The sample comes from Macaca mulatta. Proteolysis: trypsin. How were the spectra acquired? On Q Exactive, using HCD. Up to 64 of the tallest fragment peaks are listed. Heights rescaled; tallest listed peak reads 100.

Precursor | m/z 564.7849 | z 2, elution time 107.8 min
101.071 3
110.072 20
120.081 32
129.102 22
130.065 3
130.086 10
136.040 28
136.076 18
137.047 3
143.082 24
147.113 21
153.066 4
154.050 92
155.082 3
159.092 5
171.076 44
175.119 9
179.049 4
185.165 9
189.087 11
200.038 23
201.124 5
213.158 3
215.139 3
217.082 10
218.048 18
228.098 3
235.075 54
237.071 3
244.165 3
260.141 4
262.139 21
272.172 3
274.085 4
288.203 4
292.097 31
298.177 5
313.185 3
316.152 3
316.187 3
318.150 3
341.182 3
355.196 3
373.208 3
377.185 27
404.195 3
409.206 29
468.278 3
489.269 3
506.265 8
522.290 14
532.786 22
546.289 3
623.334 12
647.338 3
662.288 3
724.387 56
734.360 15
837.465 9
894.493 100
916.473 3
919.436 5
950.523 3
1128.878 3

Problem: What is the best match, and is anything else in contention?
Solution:
#1 SM(ox)GITTLFDK (prob. 0.99)

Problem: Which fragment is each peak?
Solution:
* 147.113 = y1
* 262.139 = y2
* 409.206 = y3
* 522.290 = y4
* 623.334 = y5
* 724.387 = y6
* 837.465 = y7
* 894.493 = y8
* 235.075 = b2
* 292.097 = b3
* 129.102 = y1-H2O
* 130.086 = y1-NH3
* 171.076 = b2-CH4SO
* 228.098 = b3-CH4SO
* 274.085 = b3-H2O
* 341.182 = b4-CH4SO
* 532.786 = prec-CH4SO++
* 215.139 = int. IT
* 298.177 = int. ITT-H2O
* 316.187 = int. ITT
* 318.150 = int. M(ox)GI
* 373.208 = int. GITT
* 120.081 = imm. F

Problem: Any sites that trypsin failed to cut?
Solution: No, none.